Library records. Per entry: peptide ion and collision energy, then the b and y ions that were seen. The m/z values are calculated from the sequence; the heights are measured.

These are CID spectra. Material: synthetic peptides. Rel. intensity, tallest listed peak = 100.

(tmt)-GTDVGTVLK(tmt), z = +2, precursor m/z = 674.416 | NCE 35
287.192 4 (b1+)
376.276 24 (y1+)
388.239 4 (b2+)
489.360 23 (y2+)
503.266 100 (b3+)
588.428 10 (y3+)
602.335 15 (b4+)
659.356 6 (b5+)
689.476 6 (y4+)
746.497 29 (y5+)
760.404 10 (b6+)
845.566 71 (y6+)
859.472 15 (b7+)
960.593 6 (y7+)
972.556 16 (b8+)
1061.640 3 (y8+)

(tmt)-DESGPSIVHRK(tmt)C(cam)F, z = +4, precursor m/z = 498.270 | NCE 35
166.086 1 (y1+)
280.497 1 (y4+++)
326.117 6 (y2+)
345.197 8 (b1+)
359.206 10 (y6+++)
396.901 7 (y7+++)
420.242 18 (y4++)
425.911 7 (y8+++)
436.568 7 (b10+++)
474.240 21 (b2+)
477.269 39 (y10+++)
488.771 92 (y5++)
506.280 1 (y11+++)
538.305 100 (y6++)
549.294 7 (y12+++)
555.654 7 (b11+++)
561.272 24 (b3+)
576.298 11 (b9++)
594.847 72 (y7++)
608.998 4 (b12+++)
618.293 85 (b4+)
638.363 96 (y8++)
654.349 1 (b10++)
683.375 3 (y3+)
686.890 48 (y9++)
715.346 8 (b5+)
758.916 1 (y11++)
802.378 10 (b6+)
839.476 4 (y4+)
915.462 6 (b7+)

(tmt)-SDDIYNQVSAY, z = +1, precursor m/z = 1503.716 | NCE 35
432.229 3 (b2+)
547.256 31 (b3+)
660.340 16 (b4+)
823.404 23 (b5+)
937.446 26 (b6+)
1065.505 84 (b7+)
1164.573 100 (b8+)
1251.605 42 (b9+)
1322.643 58 (b10+)

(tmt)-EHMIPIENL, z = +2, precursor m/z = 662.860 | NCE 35
246.145 2 (y2+)
370.702 1 (b4++)
375.187 2 (y3+)
419.228 1 (b5++)
475.770 5 (b6++)
496.272 2 (b2+)
540.292 21 (b7++)
585.324 71 (y5+)
597.313 50 (b8++)
627.312 7 (b3+)
698.408 3 (y6+)
740.396 100 (b4+)
950.533 9 (b6+)
1079.576 6 (b7+)

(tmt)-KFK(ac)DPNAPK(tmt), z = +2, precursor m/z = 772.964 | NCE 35
376.276 8 (y1+)
473.328 23 (y2+)
501.285 1 (b6++)
505.334 3 (b2+)
520.801 1 (y7++)
544.366 7 (y3+)
585.329 4 (b8++)
594.335 2 (y8++)
658.409 5 (y4+)
675.439 7 (b3+)
755.461 100 (y5+)
790.466 76 (b4+)
870.488 3 (y6+)
1001.562 2 (b6+)
1040.594 1 (y7+)
1072.599 14 (b7+)
1169.652 1 (b8+)
1187.662 1 (y8+)

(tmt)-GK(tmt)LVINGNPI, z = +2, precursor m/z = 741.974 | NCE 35
229.155 5 (y2+)
485.347 7 (b5++)
514.262 2 (y5+)
542.368 8 (b6++)
570.879 13 (b7++)
627.346 100 (y6+)
644.450 3 (b2+)
676.427 20 (b9++)
726.414 1 (y7+)
757.534 3 (b3+)
856.602 9 (b4+)
969.686 8 (b5+)
1083.729 3 (b6+)
1140.750 3 (b7+)
1254.793 17 (b8+)

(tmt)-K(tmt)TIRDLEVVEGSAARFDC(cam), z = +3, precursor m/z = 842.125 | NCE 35
479.334 21 (b4++)
536.848 64 (b5++)
587.428 21 (b1+)
593.390 14 (b6++)
597.245 7 (y4+)
605.780 7 (y11++)
657.911 86 (b7++)
668.282 14 (y5+)
670.301 7 (y12++)
688.476 14 (b2+)
707.445 64 (b8++)
726.843 14 (y13++)
739.319 29 (y6+)
756.979 43 (b9++)
784.357 21 (y14++)
801.560 29 (b3+)
821.501 100 (b10++)
826.351 21 (y7+)
850.011 21 (b11++)
862.407 7 (y15++)
883.373 64 (y8+)
893.527 29 (b12++)
918.949 7 (y16++)
929.046 14 (b13++)
957.661 7 (b4+)
964.565 14 (b14++)
969.473 7 (y17++)
1012.415 36 (y9+)
1042.615 7 (b15++)
1111.484 29 (y10+)
1173.663 21 (b17++)
1185.772 43 (b6+)
1210.552 29 (y11+)
1452.679 21 (y13+)

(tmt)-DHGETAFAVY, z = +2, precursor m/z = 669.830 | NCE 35
281.150 1 (y2+)
420.706 6 (b6++)
494.240 22 (b7++)
529.759 100 (b8++)
579.293 42 (b9++)
840.405 3 (b6+)
987.473 3 (b7+)
1058.510 4 (b8+)

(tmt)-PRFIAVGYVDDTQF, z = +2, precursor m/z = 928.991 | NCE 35
395.193 1 (y3+)
483.324 2 (b2+)
485.805 3 (b7++)
567.337 7 (b8++)
616.871 6 (b9++)
625.246 3 (y5+)
630.393 2 (b3+)
674.385 55 (b10++)
724.315 2 (y6+)
731.898 100 (b11++)
743.477 10 (b4+)
765.883 3 (y13++)
782.422 25 (b12++)
814.514 15 (b5+)
846.451 79 (b13++)
887.378 4 (y7+)
913.582 18 (b6+)
944.400 2 (y8+)
970.604 8 (b7+)
1043.468 2 (y9+)
1114.505 1 (y10+)
1133.667 11 (b8+)
1232.735 10 (b9+)
1347.762 5 (b10+)
1374.658 2 (y12+)
1462.789 6 (b11+)
1563.837 3 (b12+)

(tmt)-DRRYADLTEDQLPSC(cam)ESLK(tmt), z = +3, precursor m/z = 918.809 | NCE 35
345.197 19 (b1+)
376.276 17 (y1+)
433.236 2 (y5++)
446.254 7 (b5++)
489.360 5 (y2+)
501.298 2 (b2+)
503.767 32 (b6++)
525.279 5 (y7++)
560.309 29 (b7++)
576.392 14 (y3+)
610.833 3 (b8++)
645.850 3 (y9++)
657.399 3 (b3+)
675.354 17 (b9++)
703.363 7 (y10++)
705.434 7 (y4+)
732.868 100 (b10++)
767.885 3 (y11++)
796.897 12 (b11++)
818.409 5 (y12++)
820.463 5 (b4+)
853.439 17 (b12++)
865.465 20 (y5+)
874.951 15 (y13++)
891.500 25 (b5+)
901.965 19 (b13++)
932.464 2 (y14++)
945.481 3 (b14++)
952.497 7 (y6+)
967.983 2 (y15++)
1006.527 8 (b6+)
1049.550 58 (y7+)
1090.018 7 (b16++)
1119.611 5 (b7+)
1127.565 7 (y17++)
1133.534 3 (b17++)
1162.634 5 (y8+)
1190.076 7 (b18++)
1205.615 15 (y18++)
1290.693 58 (y9+)
1405.719 7 (y10+)
1464.728 2 (b10+)
1534.762 2 (y11+)
1748.894 14 (y13+)

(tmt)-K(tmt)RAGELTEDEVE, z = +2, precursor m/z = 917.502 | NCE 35
557.361 2 (b6++)
587.428 2 (b1+)
607.885 3 (b7++)
672.406 10 (b8++)
721.289 8 (y6+)
729.919 100 (b9++)
743.529 2 (b2+)
794.441 23 (b10++)
814.566 2 (b3+)
834.373 2 (y7+)
843.975 24 (b11++)
871.588 2 (b4+)
1000.630 3 (b5+)

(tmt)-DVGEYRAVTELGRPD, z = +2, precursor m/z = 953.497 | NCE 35
345.197 4 (b1+)
444.220 2 (y4+)
501.287 2 (b3+)
557.304 8 (y5+)
630.330 8 (b4+)
638.836 8 (y11++)
675.349 4 (b10++)
703.357 1 (y12++)
731.868 3 (y13++)
760.401 2 (b12++)
781.402 100 (y14++)
787.394 4 (y7+)
793.393 3 (b5+)
838.452 33 (b13++)
886.463 22 (y8+)
957.500 2 (y9+)
1020.531 1 (b7+)
1119.600 1 (b8+)
1276.664 4 (y11+)
1349.690 8 (b10+)
1462.729 1 (y13+)
1519.795 1 (b12+)
1561.797 1 (y14+)

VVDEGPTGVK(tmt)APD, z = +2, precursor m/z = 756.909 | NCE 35
231.098 9 (y2+)
302.135 13 (y3+)
314.171 5 (b3+)
408.245 2 (y6++)
443.214 6 (b4+)
458.769 3 (y7++)
500.235 6 (b5+)
507.295 16 (y8++)
535.806 12 (y9++)
597.288 13 (b6+)
600.327 30 (y10++)
606.345 23 (b10++)
641.864 100 (b11++)
657.841 46 (y11++)
659.393 76 (y4+)
690.390 93 (b12++)
698.336 18 (b7+)
707.375 26 (y12++)
815.482 15 (y6+)
854.425 30 (b9+)
916.530 2 (y7+)
1013.583 23 (y8+)
1070.604 14 (y9+)
1199.647 1 (y10+)
1211.683 14 (b10+)
1282.720 27 (b11+)
1314.674 3 (y11+)

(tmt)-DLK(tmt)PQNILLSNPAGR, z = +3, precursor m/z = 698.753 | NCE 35
345.197 29 (b1+)
400.230 17 (y4+)
408.273 60 (b3++)
456.800 5 (b4++)
458.281 10 (b2+)
514.273 12 (y5+)
520.829 25 (b5++)
527.804 1 (y10++)
577.850 92 (b6++)
601.305 42 (y6+)
634.392 100 (b7++)
640.359 5 (y12++)
690.934 39 (b8++)
714.389 51 (y7+)
747.476 39 (b9++)
790.992 21 (b10++)
815.539 21 (b3+)
818.988 23 (y13++)
827.473 75 (y8+)
848.014 25 (b11++)
875.530 58 (y14++)
896.540 4 (b12++)
932.059 4 (b13++)
940.557 18 (y9+)
960.570 19 (b14++)
1040.651 1 (b5+)
1054.600 15 (y10+)
1154.693 1 (b6+)
1182.659 2 (y11+)
1267.777 1 (b7+)
1279.712 37 (y12+)